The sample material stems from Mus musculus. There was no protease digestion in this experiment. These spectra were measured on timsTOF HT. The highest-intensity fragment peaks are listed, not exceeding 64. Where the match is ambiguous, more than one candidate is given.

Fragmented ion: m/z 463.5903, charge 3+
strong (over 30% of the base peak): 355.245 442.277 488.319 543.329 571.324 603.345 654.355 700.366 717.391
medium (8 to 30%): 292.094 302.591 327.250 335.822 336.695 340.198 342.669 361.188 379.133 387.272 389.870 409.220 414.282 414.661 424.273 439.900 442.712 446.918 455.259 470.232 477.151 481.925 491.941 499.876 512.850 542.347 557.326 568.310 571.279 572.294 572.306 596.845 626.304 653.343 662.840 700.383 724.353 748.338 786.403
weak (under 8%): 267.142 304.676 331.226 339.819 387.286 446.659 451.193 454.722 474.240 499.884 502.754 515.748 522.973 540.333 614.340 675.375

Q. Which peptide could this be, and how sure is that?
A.
* RVVSETNDTRVL [99%]

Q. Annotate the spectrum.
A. 327.250 a3; 355.245 b3; 387.272 y3; 414.282 a4; 442.277 b4; 442.712 b8-NH3++; 474.240 y8++; 488.319 y4; 571.279 b10-NH3++; 571.324 b5; 603.345 y5; 654.355 b6-H2O; 700.366 y6-NH3; 717.391 y6; 786.403 b7

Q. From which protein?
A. Keratin, type I cytoskeletal 18 (Krt18, P05784), residues 410 to 421.